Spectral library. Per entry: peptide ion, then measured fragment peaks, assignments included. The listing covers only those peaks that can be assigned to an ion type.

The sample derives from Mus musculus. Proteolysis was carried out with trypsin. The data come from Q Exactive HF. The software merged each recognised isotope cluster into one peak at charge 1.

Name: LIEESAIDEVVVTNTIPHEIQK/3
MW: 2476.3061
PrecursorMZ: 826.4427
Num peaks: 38
147.113 5 y1
173.128 4 VT-CO internal
199.180 69 a2
201.123 8 VT internal
215.139 8 TI internal
227.175 30 b2
235.119 3 PH internal
241.081 2 EE-H2O internal
243.134 8 IE internal
245.077 7 DE internal
259.092 6 EE internal
328.114 4 EES-H2O internal
344.145 8 DEV internal
346.125 3 EES internal
356.218 11 b3
364.161 3 PHE internal
376.208 2 y6 2+
388.255 4 y3
417.160 4 EESA internal
443.214 3 DEVV internal
477.245 3 IPHE internal
517.298 7 y4
605.305 4 PHEIQ internal
640.354 4 y11 2+
643.329 5 b6
689.887 2 y12 2+
751.409 100 y6
864.492 9 y7
965.541 8 y8
1079.583 14 y9
1180.631 42 y10
1279.697 33 y11
1378.772 29 y12
1721.905 19 y15
1834.988 3 y16
1993.064 9 y18
2122.097 9 y19
2251.143 17 y20
ID confidence: 99%

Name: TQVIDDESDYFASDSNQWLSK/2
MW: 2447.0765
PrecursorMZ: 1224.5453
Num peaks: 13
147.113 3 y1
230.113 100 b2
234.145 10 y2
329.181 91 b3
347.229 9 y3
533.309 10 y4
862.442 13 y7
977.467 21 y8
1064.500 41 y9
1135.539 37 y10
1282.607 32 y11
1445.665 15 y12
1647.732 18 y14
ID confidence: 99%

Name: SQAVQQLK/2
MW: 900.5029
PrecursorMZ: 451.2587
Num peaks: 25
143.118 1 AV-CO internal
147.113 7 y1
171.113 2 AV internal
188.103 4 a2
198.087 2 b2-H2O
199.071 7 b2-NH3
216.098 43 b2
228.134 2 VQ internal
242.150 1 QL internal
257.124 9 QQ internal
260.197 5 y2
270.108 3 b3-NH3
287.135 14 b3
299.172 8 QAV internal
356.193 4 VQQ internal
370.245 4 y3-H2O
371.230 7 y3-NH3
388.255 11 y3
427.230 10 QAVQ internal
498.305 5 y4-H2O
499.285 19 y4-NH3
516.315 15 y4
615.383 30 y5
686.420 100 y6
797.451 17 y7-NH3
ID confidence: 99%

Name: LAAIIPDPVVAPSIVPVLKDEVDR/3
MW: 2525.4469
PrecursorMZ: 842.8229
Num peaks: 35
157.134 7 a2
167.082 1 PS-H2O internal
169.134 7 PV-CO internal
175.119 5 y1
185.092 2 PS internal
185.128 19 b2
197.128 9 PV internal
211.144 2 IP internal
213.087 8 PD internal
213.160 2 IV internal
256.166 53 b3
296.197 9 PVV internal
298.212 10 AII internal
310.140 5 PDP internal
324.229 3 IIP internal
341.255 29 a4
367.233 9 PVVA internal
369.250 54 b4
409.208 12 PDPV internal
454.339 5 a5
482.334 7 b5
508.277 13 PDPVV internal
518.256 3 y4
535.797 2 y9 2+
551.322 2 PVVAPS internal
579.314 19 PDPVVA internal
761.383 1 y6
1070.585 19 y9
1169.655 3 y10
1466.820 100 y13
1537.858 50 y14
1636.931 14 y15
1833.049 40 y17
2045.129 82 y19
2158.212 10 y20
ID confidence: 99%